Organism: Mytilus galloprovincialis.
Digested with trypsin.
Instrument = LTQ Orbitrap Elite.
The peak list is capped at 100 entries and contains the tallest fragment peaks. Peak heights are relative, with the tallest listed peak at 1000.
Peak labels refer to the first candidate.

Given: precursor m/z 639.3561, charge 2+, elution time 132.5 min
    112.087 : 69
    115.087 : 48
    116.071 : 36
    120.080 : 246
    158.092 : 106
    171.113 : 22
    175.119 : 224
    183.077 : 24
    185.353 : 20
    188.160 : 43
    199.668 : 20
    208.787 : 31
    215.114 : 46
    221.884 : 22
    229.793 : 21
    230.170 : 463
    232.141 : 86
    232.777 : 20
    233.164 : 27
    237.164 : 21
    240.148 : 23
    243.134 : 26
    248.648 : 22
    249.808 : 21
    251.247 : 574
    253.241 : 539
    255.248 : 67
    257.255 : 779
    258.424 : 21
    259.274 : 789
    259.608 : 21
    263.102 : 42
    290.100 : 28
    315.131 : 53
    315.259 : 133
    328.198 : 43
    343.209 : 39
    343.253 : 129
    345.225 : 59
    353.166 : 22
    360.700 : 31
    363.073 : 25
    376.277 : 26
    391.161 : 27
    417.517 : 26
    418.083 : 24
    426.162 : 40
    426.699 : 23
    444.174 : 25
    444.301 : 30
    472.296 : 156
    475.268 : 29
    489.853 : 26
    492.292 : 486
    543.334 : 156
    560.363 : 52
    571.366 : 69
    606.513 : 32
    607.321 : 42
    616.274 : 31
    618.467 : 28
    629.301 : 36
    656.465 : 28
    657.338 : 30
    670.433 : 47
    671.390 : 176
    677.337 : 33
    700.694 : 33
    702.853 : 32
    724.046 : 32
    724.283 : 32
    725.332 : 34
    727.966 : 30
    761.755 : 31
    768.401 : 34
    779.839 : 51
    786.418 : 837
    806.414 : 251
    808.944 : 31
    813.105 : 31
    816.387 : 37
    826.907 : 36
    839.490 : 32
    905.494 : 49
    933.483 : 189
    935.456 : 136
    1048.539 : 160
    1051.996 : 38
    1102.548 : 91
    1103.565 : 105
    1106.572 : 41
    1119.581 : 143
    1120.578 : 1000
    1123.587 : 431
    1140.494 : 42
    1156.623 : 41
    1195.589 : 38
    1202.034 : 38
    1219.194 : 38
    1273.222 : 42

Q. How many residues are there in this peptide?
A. A total of 9 residues.

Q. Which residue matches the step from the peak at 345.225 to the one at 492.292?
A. Subtraction gives 147.067, which matches the residue mass of phenylalanine (F) (147.068).

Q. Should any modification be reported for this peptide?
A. Yes, this peptide carries a TMT 6/10/11-plex tag on the N-terminus.

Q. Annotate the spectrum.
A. 175.119 is y1, 232.141 is y2, 345.225 is y3, 492.292 is y4, 607.321 is y5, 806.414 is y7, 935.456 is y8, 343.253 is b1, 472.296 is b2, 543.334 is b3, 671.390 is b4, 786.418 is b5, 933.483 is b6, 158.092 is y1-NH3, 215.114 is y2-NH3, 328.198 is y3-NH3, 475.268 is y4-NH3, 768.401 is b5-H2O, 315.259 is a1, 444.301 is a2, 905.494 is a6, 315.131 is int(AQD), 391.161 is int(QDF), 444.174 is int(EAQD), 112.087 is R-NH3 immonium, 120.080 is F immonium, 230.170 is cleaved tag

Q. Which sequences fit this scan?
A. [TMT6plex]-LEAQDFLGR [secure, 99%]

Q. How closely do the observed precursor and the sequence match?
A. That is an error of -0.2 ppm, since the calculated m/z is 639.3562.

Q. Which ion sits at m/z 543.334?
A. The peak at m/z 543.334 is the ion b3, which here means the first 3 residues (LEA), charge 1+.